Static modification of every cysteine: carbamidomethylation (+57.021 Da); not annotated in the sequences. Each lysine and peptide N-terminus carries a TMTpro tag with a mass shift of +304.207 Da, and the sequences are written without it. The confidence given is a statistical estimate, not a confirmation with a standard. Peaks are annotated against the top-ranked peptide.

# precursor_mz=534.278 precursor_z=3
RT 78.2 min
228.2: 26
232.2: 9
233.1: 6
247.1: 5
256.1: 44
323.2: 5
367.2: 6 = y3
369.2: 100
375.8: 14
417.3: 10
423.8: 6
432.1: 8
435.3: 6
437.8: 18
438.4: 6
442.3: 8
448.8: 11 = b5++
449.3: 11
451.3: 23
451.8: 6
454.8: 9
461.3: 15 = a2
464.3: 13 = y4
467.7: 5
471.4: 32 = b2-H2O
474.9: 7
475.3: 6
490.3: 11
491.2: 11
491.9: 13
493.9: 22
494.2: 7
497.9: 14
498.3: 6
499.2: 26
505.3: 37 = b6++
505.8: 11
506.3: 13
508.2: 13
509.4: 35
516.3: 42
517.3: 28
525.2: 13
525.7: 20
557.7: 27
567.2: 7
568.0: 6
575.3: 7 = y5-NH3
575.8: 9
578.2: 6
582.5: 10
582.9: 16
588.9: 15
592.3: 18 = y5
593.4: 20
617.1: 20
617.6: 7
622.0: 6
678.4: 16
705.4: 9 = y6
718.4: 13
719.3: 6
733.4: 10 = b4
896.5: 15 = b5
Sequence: ALDEYIQPYQG (85%) / another sequence or form (15%)
Modifications: only the fixed ones
Molecular formula: C67[13C]7H110N14[15N]2O23
Share of listed intensity explained: 18%
Protein match: Polyketide cyclase (KY5_6658, A0A291QJJ2)
Location: 77-87
Protein's organism: Streptomyces formicae
Precursor neutral mass: 1599.812 Da
Peptide ends: one end was not made by the enzyme
Residues the ladder does not order: A1-E4, Y9-G11

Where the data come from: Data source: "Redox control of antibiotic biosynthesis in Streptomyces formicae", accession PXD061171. Sample from Streptomyces formicae. The proteins had been digested by trypsin. MS instrument: Orbitrap Eclipse | fragmentation: CID. MS2 resolution: low (0.5 m/z tolerance).